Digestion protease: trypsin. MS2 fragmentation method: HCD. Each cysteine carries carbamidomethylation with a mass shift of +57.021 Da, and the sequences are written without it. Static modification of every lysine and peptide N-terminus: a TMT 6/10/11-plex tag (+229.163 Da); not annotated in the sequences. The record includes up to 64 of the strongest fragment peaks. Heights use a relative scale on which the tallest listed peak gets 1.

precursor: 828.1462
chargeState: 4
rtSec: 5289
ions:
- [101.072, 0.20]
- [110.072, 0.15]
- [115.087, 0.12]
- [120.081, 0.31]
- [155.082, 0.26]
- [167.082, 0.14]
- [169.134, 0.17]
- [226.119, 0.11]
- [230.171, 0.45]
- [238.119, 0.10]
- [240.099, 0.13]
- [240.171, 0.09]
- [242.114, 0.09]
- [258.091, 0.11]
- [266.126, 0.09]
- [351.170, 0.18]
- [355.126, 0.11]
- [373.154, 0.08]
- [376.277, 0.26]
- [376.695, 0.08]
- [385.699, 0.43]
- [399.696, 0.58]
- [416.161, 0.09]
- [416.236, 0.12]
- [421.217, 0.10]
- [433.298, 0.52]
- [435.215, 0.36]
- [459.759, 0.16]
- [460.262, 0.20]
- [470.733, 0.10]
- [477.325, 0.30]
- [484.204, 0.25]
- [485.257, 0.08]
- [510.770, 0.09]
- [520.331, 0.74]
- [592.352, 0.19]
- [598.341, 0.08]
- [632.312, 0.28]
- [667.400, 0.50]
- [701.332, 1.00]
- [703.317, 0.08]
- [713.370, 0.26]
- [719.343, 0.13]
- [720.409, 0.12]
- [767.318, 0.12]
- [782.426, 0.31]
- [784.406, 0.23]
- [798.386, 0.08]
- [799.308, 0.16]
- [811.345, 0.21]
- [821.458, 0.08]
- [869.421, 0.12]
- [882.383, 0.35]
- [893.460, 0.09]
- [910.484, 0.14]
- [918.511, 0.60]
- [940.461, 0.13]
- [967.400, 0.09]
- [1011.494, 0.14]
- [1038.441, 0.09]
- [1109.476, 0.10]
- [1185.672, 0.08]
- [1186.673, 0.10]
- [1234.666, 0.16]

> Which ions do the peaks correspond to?
- y1+, 376.28
- y2+, 433.30
- y3+, 520.33
- y4+, 667.40
- y5+, 782.43
- y6+, 910.48
- y9+, 1234.67
- b2+, 460.26
- b4+, 632.31
- b5+, 799.31
- b7+, 967.40
- b8+, 1038.44
- b9+, 1109.48
- y6-NH3+, 893.46
- y7-H2O++, 510.77
- b5-H3PO4+, 701.33
- b6-H3PO4+, 798.39
- b7-H3PO4+, 869.42
- b8-H3PO4+, 940.46
- b9-H3PO4+, 1011.49
- PQ internal, 226.12
- HQ internal, 266.13
- PQM(ox) internal, 373.15
- PQM(ox)HQE internal, 767.32
- Imm-Q, 101.07
- Imm-H, 110.07
- Imm-F, 120.08
- whole tag, 230.17

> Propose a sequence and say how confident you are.
TEGDS(ph)PAAALSPQM(ox)HQEPVQQDFSGK
Confidence in the match: almost certain, 99%